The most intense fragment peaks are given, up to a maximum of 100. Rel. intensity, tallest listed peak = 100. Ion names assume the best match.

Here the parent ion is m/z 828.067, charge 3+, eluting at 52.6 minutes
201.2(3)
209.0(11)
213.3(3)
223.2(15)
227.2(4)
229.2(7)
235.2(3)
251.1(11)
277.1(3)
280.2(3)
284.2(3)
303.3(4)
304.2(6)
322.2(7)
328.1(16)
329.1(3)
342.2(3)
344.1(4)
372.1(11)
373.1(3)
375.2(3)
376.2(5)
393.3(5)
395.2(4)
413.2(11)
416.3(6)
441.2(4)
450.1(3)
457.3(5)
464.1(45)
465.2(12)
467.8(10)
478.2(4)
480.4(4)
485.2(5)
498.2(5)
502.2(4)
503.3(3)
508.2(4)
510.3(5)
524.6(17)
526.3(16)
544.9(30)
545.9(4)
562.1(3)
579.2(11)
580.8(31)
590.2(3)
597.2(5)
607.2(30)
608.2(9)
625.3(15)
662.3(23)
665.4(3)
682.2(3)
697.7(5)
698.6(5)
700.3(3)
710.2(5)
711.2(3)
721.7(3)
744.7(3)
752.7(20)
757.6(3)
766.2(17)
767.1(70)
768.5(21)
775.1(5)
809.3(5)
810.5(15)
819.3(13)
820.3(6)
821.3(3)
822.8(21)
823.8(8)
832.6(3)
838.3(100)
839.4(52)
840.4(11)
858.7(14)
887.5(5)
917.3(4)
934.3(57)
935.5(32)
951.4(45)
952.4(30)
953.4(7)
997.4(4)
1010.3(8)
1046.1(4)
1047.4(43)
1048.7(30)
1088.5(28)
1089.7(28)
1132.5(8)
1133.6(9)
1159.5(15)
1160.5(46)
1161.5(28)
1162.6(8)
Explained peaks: 464.1 (y4+); 579.2 (y5+); 710.2 (y6+); 838.3 (y8+); 951.4 (y9+); 1088.5 (y10+); 544.9 (y10++); 1159.5 (y11+); 478.2 (b4+); 607.2 (b5+); 819.3 (b7+); 934.3 (b8+); 467.8 (b8++); 1047.4 (b9+); 1160.5 (b10+); 822.8 (b14++); 858.7 (b15++); 1010.3 (b18++); 376.2 (y3-NH3+); 562.1 (y5-NH3+); 917.3 (b8-NH3+); 1132.5 (a10+); 465.2 (y4+ 13C); 608.2 (b5+ 13C); 839.4 (y8+ 13C); 1161.5 (b10+ 13C)
Sequences that fit:
* RSSFEPDDLIYAHIAGMDAFAR (0.99)
Modifications: none
Chemical formula: C110H164N30O34S
Protein: Xylose isomerase (xylA, P0CI80)
Taxon: Bacillus subtilis
Precursor neutral mass: 2481.179 Da

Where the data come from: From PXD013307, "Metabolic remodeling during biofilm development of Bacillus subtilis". The material is from Bacillus subtilis subsp. subtilis NCIB 3610 = ATCC 6051 = DSM 10. Experimental condition: strain: NCIB 3610; material: pellicle biofilm cells; time: 28 h. Enzyme: trypsin. Fragmentation was done with HCD. MS2 resolution: low (0.5 m/z tolerance).